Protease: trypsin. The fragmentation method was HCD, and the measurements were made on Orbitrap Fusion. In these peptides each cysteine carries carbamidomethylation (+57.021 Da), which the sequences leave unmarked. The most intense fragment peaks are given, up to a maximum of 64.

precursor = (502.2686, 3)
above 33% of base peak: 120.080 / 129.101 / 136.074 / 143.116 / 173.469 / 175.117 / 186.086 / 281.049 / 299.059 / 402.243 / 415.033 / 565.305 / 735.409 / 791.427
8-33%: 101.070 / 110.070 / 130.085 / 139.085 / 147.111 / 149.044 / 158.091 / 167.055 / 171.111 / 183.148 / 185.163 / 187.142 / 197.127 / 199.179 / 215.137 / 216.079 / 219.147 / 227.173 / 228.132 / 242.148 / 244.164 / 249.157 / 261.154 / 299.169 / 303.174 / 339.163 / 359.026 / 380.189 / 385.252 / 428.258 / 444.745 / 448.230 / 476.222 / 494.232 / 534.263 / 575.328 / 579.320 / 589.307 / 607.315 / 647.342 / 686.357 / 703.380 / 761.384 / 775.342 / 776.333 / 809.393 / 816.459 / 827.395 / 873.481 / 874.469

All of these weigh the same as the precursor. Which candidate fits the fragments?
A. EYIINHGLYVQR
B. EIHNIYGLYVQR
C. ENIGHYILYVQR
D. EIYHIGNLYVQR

EIHNIYGLYVQR, labeled B. Counting the matched b and y ions gives 6 for A, 9 for B, 5 for C and 5 for D.

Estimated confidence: near certain, 99%
Interpreted peaks: 175.117 (y1), 303.174 (y2), 402.243 (y3), 565.305 (y4), 735.409 (y6), 380.189 (b3), 494.232 (b4), 607.315 (b5), 827.395 (b7), 158.091 (y1-NH3), 476.222 (b4-H2O), 589.307 (b5-H2O), 809.393 (b7-H2O), 215.137 (a2), 579.320 (a5), 101.070 (imm Q), 110.070 (imm H), 136.074 (imm Y)